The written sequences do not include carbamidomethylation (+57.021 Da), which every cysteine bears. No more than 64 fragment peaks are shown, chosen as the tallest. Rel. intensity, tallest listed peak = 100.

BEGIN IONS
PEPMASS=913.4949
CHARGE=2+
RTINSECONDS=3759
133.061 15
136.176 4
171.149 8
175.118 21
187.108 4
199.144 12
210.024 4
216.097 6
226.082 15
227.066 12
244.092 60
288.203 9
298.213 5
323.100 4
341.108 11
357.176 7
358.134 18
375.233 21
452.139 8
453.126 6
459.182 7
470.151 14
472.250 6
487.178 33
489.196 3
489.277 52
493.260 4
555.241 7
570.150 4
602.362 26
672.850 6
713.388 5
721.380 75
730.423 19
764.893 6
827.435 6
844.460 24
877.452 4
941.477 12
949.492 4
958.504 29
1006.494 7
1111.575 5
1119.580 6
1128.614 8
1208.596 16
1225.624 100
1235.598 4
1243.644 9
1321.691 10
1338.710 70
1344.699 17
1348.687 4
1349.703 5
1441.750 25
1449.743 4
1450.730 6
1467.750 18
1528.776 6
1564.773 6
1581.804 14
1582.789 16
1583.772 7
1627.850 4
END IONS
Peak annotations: 721.380 is y14++, 1441.750 is y14, 1344.699 is y13, 199.144 is b2, 171.149 is a2, 1006.494 is y10, 672.850 is y13++, 1528.776 is y15, 764.893 is y15++, 1119.580 is y11, 298.213 is b3, 187.108 is y2-NH3, 877.452 is y9, 1627.850 is y16, 493.260 is y5
Candidates, best first:
#1 VVVSPPQLEAAEITSTGK (good)
Elemental formula: C80H136N20O28 | Monoisotopic mass: 1824.9833 Da | Precursor mass error: -4.4 ppm | Share of listed intensity explained: 20% | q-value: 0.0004 | Protein match: Putative lipoprotein (PBR_0087, D8DXQ4) | Location: 72-89 | Organism: Segatella baroniae | Observed mass: 1824.975 Da | Residues the ladder does not order: P6-Q7, A10-I13, T14-K18

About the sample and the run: The sample was obtained from Segatella baroniae B14. Sample details: strain: B14; material: cells; medium: M2-B. Enzyme used for proteolysis: trypsin. Setup: Q Exactive HF, HCD.